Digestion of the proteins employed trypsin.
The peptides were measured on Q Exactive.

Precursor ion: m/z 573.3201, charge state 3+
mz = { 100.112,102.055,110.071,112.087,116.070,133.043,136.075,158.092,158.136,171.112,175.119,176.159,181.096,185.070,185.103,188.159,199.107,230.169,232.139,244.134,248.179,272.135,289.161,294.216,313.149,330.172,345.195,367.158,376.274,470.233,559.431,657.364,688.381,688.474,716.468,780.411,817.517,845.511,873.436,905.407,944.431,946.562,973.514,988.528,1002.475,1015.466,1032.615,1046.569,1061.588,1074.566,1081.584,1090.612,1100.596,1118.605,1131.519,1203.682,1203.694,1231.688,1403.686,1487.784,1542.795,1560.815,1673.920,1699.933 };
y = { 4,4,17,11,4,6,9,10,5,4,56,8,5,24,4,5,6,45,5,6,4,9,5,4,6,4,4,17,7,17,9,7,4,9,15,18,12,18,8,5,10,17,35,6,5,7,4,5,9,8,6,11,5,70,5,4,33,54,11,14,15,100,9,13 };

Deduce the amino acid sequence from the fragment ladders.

With a charge of 3+, the precursor at m/z 573.3201 amounts to 1716.938 Da as a neutral molecule.

Here is the y series, read from the C-terminus and starting from water plus a proton (19.018):
y1 175.119: +156.101 = R
y2 289.161: +114.042 = N
y 657.364: +368.203 = a gap, left open
y 873.436: +216.072 = a gap (could be D + T, or E + S, in either order)
y 1002.475: +129.039 = E
y 1131.519: +129.044 = E
MH+ minus the last y ion: 586.43 = K(+229.16) with the terminal +229.16

The b series is read from the N-terminus and starts from a proton (1.007):
b2 716.468: +715.461 = a gap (could be E + K(+229.16), after taking off the terminal +229.16, in either order)
b3 845.511: +129.043 = E
b5 1061.588: +216.077 = a gap (could be D + T, or E + S, in either order)
b6 1118.605: +57.017 = G
b7 1231.688: +113.083 = L/I

Between the cleavages of b 1231.688 and y 289.161, by the precursor mass: 198.10 = a gap (could be P + T, in either order)

The steps fix [+229.1629]-K[+229.1629]EE<216.077>GL<198.10>NR, where a mass stands for residues that they leave open. L = Leu or Ile.

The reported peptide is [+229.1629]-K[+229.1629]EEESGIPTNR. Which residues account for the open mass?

- ES: calculated 216.075, observed 216.077
- PT: calculated 198.100, observed 198.10
The whole peptide comes to 1716.941 Da, against 1716.938 measured.

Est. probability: 99%
Fragment assignments: 102.055 [Imm-E]; 112.087 [Imm-R-NH3]; 158.092 [y(1)-NH3]; 175.119 [y(1)]; 230.169 [whole tag]; 244.134 [y(4)++]; 272.135 [y(2)-NH3]; 289.161 [y(2)]; 294.216 [b(1)++]; 313.149 [internal PTN]; 470.233 [y(4)-NH3]; 559.431 [a(1)]; 657.364 [y(6)]; 688.474 [a(2)]; 716.468 [b(2)]; 817.517 [a(3)]; 845.511 [b(3)]; 873.436 [y(8)]; 1002.475 [y(9)]; 1061.588 [b(5)]; 1090.612 [a(6)]; 1100.596 [b(6)-H2O]; 1118.605 [b(6)]; 1131.519 [y(10)]; 1203.694 [a(7)]; 1231.688 [b(7)]